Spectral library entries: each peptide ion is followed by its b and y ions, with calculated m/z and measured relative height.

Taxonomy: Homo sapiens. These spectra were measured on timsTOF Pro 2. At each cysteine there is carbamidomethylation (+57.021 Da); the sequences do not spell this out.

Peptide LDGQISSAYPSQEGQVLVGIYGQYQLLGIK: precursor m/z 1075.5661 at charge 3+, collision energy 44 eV
317.218,111 y3
414.198,389 b4
527.282,433 b5
543.386,1000 y5
591.830,611 y10++
614.314,589 b6
648.372,756 y11++
676.882,866 y12++
701.346,122 b7
726.417,589 y13++
772.384,766 b8
782.958,789 y14++
834.508,633 y7
925.033,856 y17++
935.447,400 b9
962.567,766 y8
1019.588,878 y9
1182.652,344 y10
1227.157,333 y22++
1262.676,711 y23++
1295.736,111 y11
1352.757,689 y12
1451.826,322 y13
1561.713,233 b15
1564.910,622 y14

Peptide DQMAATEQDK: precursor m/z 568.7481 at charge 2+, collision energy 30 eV
375.133,423 b3
390.198,338 y3
446.170,98 b4
517.208,380 b5
519.241,419 y4
620.289,474 y5
691.326,573 y6
747.298,393 b7
762.363,607 y7
893.403,1000 y8

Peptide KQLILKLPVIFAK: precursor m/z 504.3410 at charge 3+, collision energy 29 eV
365.218,472 y3
370.245,605 b3
419.300,394 b7++
458.305,451 y8++
478.302,521 y4
483.329,901 b4
571.389,472 y10++
573.902,493 b10++
577.371,317 y5
596.413,408 b5
674.424,1000 y6
724.508,197 b6
787.508,972 y7
837.592,260 b7
915.603,190 y8